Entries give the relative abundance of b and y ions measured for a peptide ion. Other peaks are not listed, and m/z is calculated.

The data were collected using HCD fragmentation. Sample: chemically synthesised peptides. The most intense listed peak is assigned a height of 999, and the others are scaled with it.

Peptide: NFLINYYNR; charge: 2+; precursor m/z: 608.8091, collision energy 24
175.119	25 y1
262.119	559 b2
289.162	52 y2
365.169	4 y5 2+
375.203	795 b3
421.711	14 y6 2+
452.225	142 y3
478.253	49 y7 2+
488.287	92 b4
551.788	34 y8 2+
602.330	18 b5
615.289	167 y4
729.331	844 y5
765.393	20 b6
842.416	999 y6
928.456	3 b7
955.500	795 y7
1042.499	2 b8
1102.568	9 y8

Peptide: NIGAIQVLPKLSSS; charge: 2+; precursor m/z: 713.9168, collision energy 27
106.050	10 y1
193.082	66 y2
228.134	495 b2
280.114	31 y3
285.156	302 b3
356.193	643 b4
366.219	3 y7 2+
393.198	19 y4
469.277	243 b5
479.782	29 y9 2+
517.821	8 b10 2+
521.293	53 y5
536.324	22 y10 2+
574.364	12 b11 2+
597.336	93 b6
600.353	45 y12 2+
617.880	17 b12 2+
618.346	999 y6
656.895	24 y13 2+
661.396	8 b13 2+
696.404	182 b7
731.430	432 y7
809.488	113 b8
830.498	249 y8
906.541	5 b9
958.557	295 y9
1034.636	7 b10
1071.641	196 y10
1142.678	52 y11
1147.720	23 b11
1199.699	299 y12
1234.752	17 b12

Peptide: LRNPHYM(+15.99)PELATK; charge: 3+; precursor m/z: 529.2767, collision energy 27
147.113	386 y1
248.160	344 y2
309.677	556 b5 2+
319.198	42 y3
384.235	152 b3
391.209	505 b6 2+
432.282	165 y4
464.727	740 b7 2+
484.742	262 y8 2+
553.271	80 y9 2+
577.774	647 b9 2+
601.797	76 y10 2+
618.347	760 b5
634.316	590 b10 2+
658.377	999 y6
669.835	781 b11 2+
720.359	223 b12 2+
781.410	58 b6
805.412	249 y7
928.446	146 b7
968.476	214 y8

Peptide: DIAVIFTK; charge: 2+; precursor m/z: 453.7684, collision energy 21
147.113	10 y1
229.118	358 b2
248.160	23 y2
300.155	124 b3
304.194	1 y5 2+
339.713	12 y6 2+
395.229	48 y3
396.255	9 y7 2+
399.224	36 b4
508.313	138 y4
512.308	6 b5
607.381	178 y5
678.419	999 y6

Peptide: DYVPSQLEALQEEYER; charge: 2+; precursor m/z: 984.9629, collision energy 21
175.119	6 y1
279.098	95 b2
304.162	6 y2
378.166	48 b3
467.225	13 y3
475.219	4 b4
562.251	2 b5
596.267	13 y4
690.309	9 b6
704.341	5 y11 2+
725.310	18 y5
747.857	2 y12 2+
796.384	999 y13 2+
803.393	23 b7
845.918	107 y14 2+
853.369	39 y6
927.449	2 y15 2+
932.436	15 b8
966.453	26 y7
1003.473	12 b9
1037.490	39 y8
1116.557	17 b10
1166.532	49 y9
1244.616	6 b11
1279.616	39 y10
1373.658	3 b12
1407.675	8 y11
1494.707	10 y12
1502.701	4 b13
1591.760	168 y13
1665.764	2 b14
1690.828	2 y14
1794.807	3 b15

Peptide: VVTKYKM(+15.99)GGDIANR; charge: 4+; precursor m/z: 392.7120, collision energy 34
175.119	286 y1
180.603	34 y3 2+
199.144	187 b2
237.145	16 y4 2+
289.162	621 y2
300.192	21 b3
360.199	999 y3
365.855	3 b10 3+
423.552	13 y11 3+
425.198	5 y8 2+
428.287	6 b4
433.744	3 b7 2+
473.283	103 y4
489.245	41 y9 2+
490.257	15 y13 3+
548.279	69 b10 2+
570.777	50 y10 2+
588.310	25 y5
634.824	24 y11 2+
645.331	14 y6
685.348	20 y12 2+
702.353	55 y7
719.445	4 b6
849.388	31 y8
977.483	4 y9
980.523	2 b9
1095.550	6 b10
1140.547	3 y10

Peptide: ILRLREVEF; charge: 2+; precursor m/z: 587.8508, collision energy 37
166.086	999 y1
227.175	168 b2
295.129	59 y2
326.734	451 b5 2+
383.277	143 b3
391.256	739 b6 2+
440.790	162 b7 2+
474.767	107 y7 2+
505.311	772 b8 2+
531.309	338 y8 2+
679.341	196 y5
792.425	511 y6

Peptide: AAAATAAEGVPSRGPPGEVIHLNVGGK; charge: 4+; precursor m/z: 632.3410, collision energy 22
143.081	526 b2
147.113	6 y1
204.134	4 y2
214.119	594 b3
242.142	3 y7 3+
261.156	7 y3
285.156	384 b4
360.224	2 y4
362.709	29 y7 2+
386.203	250 b5
419.251	18 y8 2+
439.582	3 y13 3+
457.241	160 b6
468.785	19 y9 2+
474.267	12 y5
528.278	51 b7
539.634	4 y16 3+
571.985	311 y17 3+
587.351	17 y6
605.008	92 y18 3+
610.343	90 y12 2+
624.015	434 y19 3+
654.339	8 b15 2+
657.320	51 b8
658.870	12 y13 2+
667.029	350 y20 3+
685.032	12 b22 3+
687.380	11 y14 2+
690.708	844 y21 3+
714.387	775 y22 3+
724.410	31 y7
748.069	999 y23 3+
771.749	466 y24 3+
795.428	510 y25 3+
813.410	28 b10
819.107	20 y26 3+
837.494	11 y8
857.473	213 y17 2+
907.008	15 y18 2+
935.518	71 y19 2+
1000.040	40 y20 2+
1035.558	29 y21 2+
1071.077	8 y22 2+

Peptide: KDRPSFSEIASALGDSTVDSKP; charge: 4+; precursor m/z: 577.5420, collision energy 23
116.071	318 y1
273.150	70 y5 2+
323.674	61 y6 2+
446.225	207 y4
468.249	80 b13 3+
487.256	93 b14 3+
525.599	64 b15 3+
530.775	87 b9 2+
545.293	237 y5
554.609	59 b16 3+
566.293	151 b10 2+
609.809	242 b11 2+
645.328	999 b12 2+
646.341	336 y6
701.870	231 b13 2+
730.381	110 b14 2+
733.373	100 y7
787.894	177 b15 2+
788.889	106 y16 2+
831.410	94 b16 2+
881.934	112 b17 2+
905.421	193 y9
1032.498	133 b20 2+
1032.516	133 y20 2+

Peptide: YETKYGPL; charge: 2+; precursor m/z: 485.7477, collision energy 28
132.102	6 y1
229.155	469 y2
286.176	141 y3
293.113	360 b2
371.674	2 b6 2+
394.161	19 b3
420.200	11 b7 2+
449.239	229 y4
522.256	105 b4
577.334	177 y5
678.382	999 y6
685.319	13 b5
742.341	55 b6
807.425	294 y7
839.393	2 b7

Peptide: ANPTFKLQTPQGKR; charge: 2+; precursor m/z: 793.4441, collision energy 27
175.119	74 y1
186.087	64 b2
283.140	19 b3
360.235	12 y3
384.188	53 b4
528.320	25 y9 2+
531.256	31 b5
585.347	130 y5
601.854	69 y10 2+
642.341	13 b12 2+
686.394	126 y6
700.904	999 y12 2+
757.926	88 y13 2+
772.435	97 b7
814.453	188 y7
900.494	46 b8
927.537	278 y8
1001.541	29 b9
1055.632	162 y9
1202.700	96 y10
1303.748	42 y11
1400.801	37 y12
1411.769	27 b13

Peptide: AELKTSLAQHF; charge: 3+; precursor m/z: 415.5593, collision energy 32
166.086	161 y1
201.087	304 b2
272.160	15 b5 2+
303.145	999 y2
314.171	18 b3
431.204	72 y3
442.266	18 b4
502.241	345 y4
522.795	21 y9 2+
543.314	27 b5
615.325	106 y5
630.346	84 b6
702.357	148 y6
743.430	24 b7
803.405	337 y7
931.500	46 y8